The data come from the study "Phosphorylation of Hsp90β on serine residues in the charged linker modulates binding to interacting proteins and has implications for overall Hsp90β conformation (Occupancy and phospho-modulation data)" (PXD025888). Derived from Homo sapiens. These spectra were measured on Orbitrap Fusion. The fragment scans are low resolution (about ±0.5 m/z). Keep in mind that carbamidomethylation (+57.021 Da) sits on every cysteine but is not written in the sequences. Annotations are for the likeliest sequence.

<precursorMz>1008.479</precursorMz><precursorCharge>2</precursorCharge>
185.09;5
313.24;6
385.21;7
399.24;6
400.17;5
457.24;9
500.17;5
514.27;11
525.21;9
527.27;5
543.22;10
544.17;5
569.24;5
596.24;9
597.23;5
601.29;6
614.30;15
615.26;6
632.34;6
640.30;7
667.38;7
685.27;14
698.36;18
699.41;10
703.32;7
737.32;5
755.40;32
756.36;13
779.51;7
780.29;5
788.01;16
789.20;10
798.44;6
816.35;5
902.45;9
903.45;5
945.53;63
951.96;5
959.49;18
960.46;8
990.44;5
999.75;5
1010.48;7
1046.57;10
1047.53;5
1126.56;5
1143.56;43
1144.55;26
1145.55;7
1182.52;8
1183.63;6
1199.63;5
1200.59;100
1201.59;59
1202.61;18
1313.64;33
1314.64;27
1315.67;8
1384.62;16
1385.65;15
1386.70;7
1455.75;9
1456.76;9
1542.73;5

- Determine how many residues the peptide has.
  It contains 25 residues.

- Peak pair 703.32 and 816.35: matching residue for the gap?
  A gap of 113.03 fits leucine or isoleucine (L/I), residue mass 113.08.

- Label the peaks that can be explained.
  y3 (313.24) | y5 (457.24) | y6 (514.27) | y7 (601.29) | y8 (698.36) | y9 (755.40) | y10 (902.45) | y11 (959.49) | y12 (1046.57) | y13 (1143.56) | y14 (1200.59) | y15 (1313.64) | y16 (1384.62) | y17 (1455.75) | y18 (1542.73) | b9 (632.34) | b10 (703.32) | b11 (816.35) | y9-H2O (737.32) | y13-NH3 (1126.56) | y14-H2O (1182.52) | b6-H2O (399.24) | b8-H2O (543.22) | b9-H2O (614.30) | b10-H2O (685.27) | b11-H2O (798.44) | y8 13C (699.41) | y9 13C (756.36) | y10 13C (903.45) | y11 13C (960.46) | y12 13C (1047.53) | y13 13C (1144.55) | y14 13C (1201.59) | y15 13C (1314.64) | y16 13C (1385.65) | y17 13C (1456.76)

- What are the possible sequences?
  ASGSGGGSAALGPSGFGPSGGSGTK(+8.01)
Match confidence: high, 99%

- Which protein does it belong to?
  Bromodomain-containing protein 2 (BRD2, P25440), residues 590 to 614.

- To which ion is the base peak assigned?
  m/z 1200.59 is identified as y14, representing the last 14 residues (GPSGFGPSGGSGTK), charge 1+.

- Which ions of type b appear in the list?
  b9, b10 and b11.

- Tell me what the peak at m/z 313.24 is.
  Peak at m/z 313.24, assigned y3: the last 3 residues (GTK), charge 1+.